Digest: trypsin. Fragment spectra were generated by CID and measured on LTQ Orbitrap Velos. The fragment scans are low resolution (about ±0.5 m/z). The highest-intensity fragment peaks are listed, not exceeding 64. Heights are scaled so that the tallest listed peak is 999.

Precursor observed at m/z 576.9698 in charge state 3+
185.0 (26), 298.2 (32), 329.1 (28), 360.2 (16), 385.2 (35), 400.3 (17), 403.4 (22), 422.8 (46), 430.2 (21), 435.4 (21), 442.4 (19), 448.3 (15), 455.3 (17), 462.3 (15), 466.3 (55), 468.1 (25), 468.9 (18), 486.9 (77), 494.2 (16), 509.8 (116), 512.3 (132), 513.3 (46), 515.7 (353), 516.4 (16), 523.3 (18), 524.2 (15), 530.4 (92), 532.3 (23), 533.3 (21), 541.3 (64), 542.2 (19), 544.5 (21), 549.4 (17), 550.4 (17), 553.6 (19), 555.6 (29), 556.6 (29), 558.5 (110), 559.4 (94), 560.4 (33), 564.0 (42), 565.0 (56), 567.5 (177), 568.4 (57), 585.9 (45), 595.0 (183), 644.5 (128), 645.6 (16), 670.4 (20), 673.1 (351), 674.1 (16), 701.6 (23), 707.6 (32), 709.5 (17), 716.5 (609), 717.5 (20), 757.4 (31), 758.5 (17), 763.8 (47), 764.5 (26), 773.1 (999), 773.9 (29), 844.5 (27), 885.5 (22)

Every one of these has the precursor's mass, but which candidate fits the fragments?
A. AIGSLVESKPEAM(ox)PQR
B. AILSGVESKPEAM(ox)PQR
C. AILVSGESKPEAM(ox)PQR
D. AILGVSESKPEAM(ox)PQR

Option B. Matched b and y ions: 16 for A, 19 for B, 15 for C and 15 for D.

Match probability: 99%
Annotation: 844.5 y7+ | 486.9 y8++ | 530.4 y9++ | 595.0 y10++ | 644.5 y11++ | 673.1 y12++ | 716.5 y13++ | 773.1 y14++ | 515.7 y14+++ | 185.0 b2+ | 298.2 b3+ | 385.2 b4+ | 541.3 b6+ | 670.4 b7+ | 757.4 b8+ | 885.5 b9+ | 509.8 y14-H2O+++ | 542.2 b6+ M+1 | 758.5 b8+ M+1